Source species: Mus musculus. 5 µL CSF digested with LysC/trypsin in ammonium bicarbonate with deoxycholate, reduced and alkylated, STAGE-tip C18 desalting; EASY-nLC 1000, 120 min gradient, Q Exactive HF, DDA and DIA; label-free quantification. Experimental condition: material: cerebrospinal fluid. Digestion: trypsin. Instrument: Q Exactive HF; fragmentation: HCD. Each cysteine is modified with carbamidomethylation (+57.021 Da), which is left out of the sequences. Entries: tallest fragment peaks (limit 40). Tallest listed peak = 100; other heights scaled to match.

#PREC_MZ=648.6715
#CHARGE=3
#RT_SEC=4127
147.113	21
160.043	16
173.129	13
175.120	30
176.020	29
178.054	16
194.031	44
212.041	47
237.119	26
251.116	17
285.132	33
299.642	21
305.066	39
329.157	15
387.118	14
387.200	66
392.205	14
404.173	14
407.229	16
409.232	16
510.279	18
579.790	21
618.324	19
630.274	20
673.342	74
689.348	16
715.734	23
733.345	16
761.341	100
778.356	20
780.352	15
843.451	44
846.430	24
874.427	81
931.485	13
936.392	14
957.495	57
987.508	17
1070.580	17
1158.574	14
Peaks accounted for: b6 (761.341) | b7 (874.427) | y5 (673.342) | y8 (957.495) | y7 (843.451) | y1 (175.120) | a7 (846.430) | b5²⁺ (299.642) | b10²⁺ (579.790) | y4 (510.279) | y9 (1070.580) | b4²⁺ (251.116) | b8 (987.508) | y3 (409.232) | a6 (733.345) | b10 (1158.574) | b3 (404.173) | y3-NH3 (392.205)
Leading candidate: RCSPPYILNGIYTPHR 0.99
Calculated monoisotopic mass: 1942.9836 Da
Precursor mass error: +4.7 ppm
Intensity explained: 53%
Protein match: Complement factor H (Cfh, P06909)
Position in protein: 266-281
Residues whose order the peaks leave open: R1-S3, P14-H15